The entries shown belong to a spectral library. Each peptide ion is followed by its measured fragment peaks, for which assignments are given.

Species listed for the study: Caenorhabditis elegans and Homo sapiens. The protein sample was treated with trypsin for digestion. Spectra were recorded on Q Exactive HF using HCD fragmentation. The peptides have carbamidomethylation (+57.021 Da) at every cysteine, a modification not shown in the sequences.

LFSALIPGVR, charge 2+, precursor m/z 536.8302
84.045 12
84.081 11
86.097 100 <L/I immonium>
87.056 6
88.040 5
101.072 21
102.055 6
110.072 16
115.087 9
116.071 5
120.081 68 <F immonium>
129.066 6
129.103 15
130.087 12
136.076 12
143.118 5
147.113 16
153.103 5
155.081 5 <internal PG>
158.092 6 <y1-NH3>
161.092 5
171.113 26
175.119 36 <y1>
181.097 6
183.149 5 <internal IP-CO>
197.128 7
198.124 9
199.108 14
199.180 4 <internal LI-CO>
200.139 7
201.123 5
211.144 4 <internal IP>
215.139 7
226.118 27
227.176 5 <internal LI>
233.165 42 <a2>
240.098 11
243.135 4
254.150 6 <internal PGV>
261.159 16 <b2>
272.159 8 <internal SAL>
288.203 5
299.061 6
309.155 5
354.176 8
389.250 13
411.238 10 <y4-NH3>
428.254 28
428.739 10
477.260 12
477.756 6
485.769 15
518.295 18
541.344 9 <y5>
617.362 26
654.430 7 <y6>
725.465 6 <y7>
727.407 7
728.392 8
745.421 33
812.501 36 <y8>
856.457 13
873.482 21
883.435 5
Confidence: 0.99

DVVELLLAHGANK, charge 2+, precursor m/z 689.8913
101.071 8
102.055 9 <E immonium>
110.072 25 <H immonium>
120.081 30
129.103 16 <y1-H2O>
130.087 10 <y1-NH3>
136.076 100
143.118 4
147.113 15 <y1>
155.082 5
155.118 5
157.134 5
159.091 6
169.097 4
169.134 7
171.113 4
173.092 7
173.129 13
175.120 14
181.097 27
183.113 6
183.150 5
185.129 6
185.165 5
187.108 39 <a2>
187.144 8
197.129 8
199.181 15
201.088 17
201.123 18
204.135 4
213.087 5
215.103 40 <b2>
215.139 14
219.149 5
227.175 8
229.118 21
243.134 10
261.156 5 <y2>
275.101 7
292.130 17
314.171 30 <b3>
342.204 7 <internal VEL>
369.225 9
386.185 4
389.216 11 <y4>
443.215 16 <b4>
516.290 10
526.272 16 <y5>
556.296 6 <b5>
597.311 14 <y6>
616.233 5
631.317 9
710.397 12 <y7>
730.375 4
813.425 8
823.485 12 <y8>
914.471 8
936.566 9 <y9>
1043.511 8
1065.603 9 <y10>
1156.596 6
1164.681 4 <y11>
1356.670 4
Confidence: 0.99

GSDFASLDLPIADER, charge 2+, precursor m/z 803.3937
120.081 100 <F immonium>
127.050 6 <b2-H2O>
129.102 30
130.087 18
136.076 34
141.066 11
141.103 7
143.118 8
147.113 27
157.134 9
159.076 7
159.092 7
169.098 11
169.134 22
171.113 7
173.129 11
175.120 30 <y1>
183.113 8
183.150 13
185.093 7
185.129 7
185.165 10
186.088 39
191.117 7
197.129 16
199.107 7
199.181 21
201.123 18
211.144 9
213.160 7
215.139 11
218.151 10
219.113 11
227.102 8
227.176 12
228.134 12
229.119 8
235.107 14
242.077 20 <b3-H2O>
244.166 7
254.150 16
260.087 18 <b3>
263.102 9
271.177 39
286.104 6
299.171 44
304.161 46 <y2>
365.220 7
379.160 8
384.263 8
450.195 7
479.265 11
592.349 6
700.365 42 <y6>
750.418 10
813.450 32 <y7>
863.501 6
928.474 25 <y8>
1041.563 12 <y9>
1128.590 29 <y10>
1195.580 29
1196.566 8
1199.631 12 <y11>
1308.665 8
Confidence: 0.99

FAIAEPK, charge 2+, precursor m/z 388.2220
56.050 1
69.071 1
70.066 13 <P immonium>
70.070 1
72.081 9
74.061 11
84.045 6 <E-H2O immonium>
84.081 13 <K-NH3 immonium>
86.097 42 <L/I immonium>
88.040 3
101.072 2
101.108 2 <K immonium>
102.055 3 <E immonium>
110.072 7
120.081 100 <F immonium>
123.117 2
129.066 11
129.103 16 <y1-H2O>
130.066 3
130.086 10 <y1-NH3>
132.081 8
136.076 4
143.118 3
147.113 20 <y1>
155.082 2
157.134 5 <internal AI-CO>
159.092 4
170.060 4
171.112 2
173.129 1
174.076 5
175.119 7
185.129 6 <internal AI>
185.165 8
187.087 8
187.106 2
187.145 2
191.118 29 <a2>
201.088 2 <internal AE>
201.124 2
204.135 2
210.052 3
213.160 5
215.139 2
219.113 13 <b2>
226.155 8 <y2-H2O>
240.133 2
243.134 1
244.166 56 <y2>
256.165 3 <internal AIA>
258.144 12
260.139 18
276.156 13
286.153 3
288.133 7
288.203 2
314.674 2
329.184 3
355.198 9 <y3-H2O>
444.245 9 <y4>
488.309 12
531.289 2
557.331 12 <y5>
628.366 8 <y6>
Confidence: 0.99

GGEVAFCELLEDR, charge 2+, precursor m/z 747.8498
110.072 19
115.051 36 <b2>
120.081 52 <F immonium>
129.103 19
130.050 8
130.065 8
130.087 11
136.076 33
143.118 13 <internal VA-CO>
147.113 22
157.134 13
159.092 12
166.114 12
169.134 11
171.113 14 <internal VA>
173.128 7
175.119 73 <y1>
183.113 17
183.149 6
185.165 7
186.087 7
187.072 13 <internal GE>
191.119 9
201.124 20 <internal EV-CO>
213.087 7
214.154 17
216.098 10 <a3>
228.135 8
229.118 20 <internal EV>
233.131 8
235.108 8
242.149 7
244.093 100 <b3>
258.145 7
260.197 7
270.109 12
286.139 10 <internal GEV>
290.146 23 <y2>
297.155 8
315.129 20
315.167 17 <a4>
325.082 9
331.219 11
341.112 16
343.162 20 <b4>
369.105 17
369.178 13
386.204 13 <a5>
403.164 9 <internal CEL>
406.158 9
414.199 12 <b5>
419.188 16 <y3>
488.240 7
532.275 19 <y4>
547.251 8
635.327 18
645.361 21 <y5>
774.401 24 <y6>
879.433 7
934.433 57 <y7>
1081.500 79 <y8>
1152.536 80 <y9>
1235.559 6
1251.587 9
Confidence: 0.99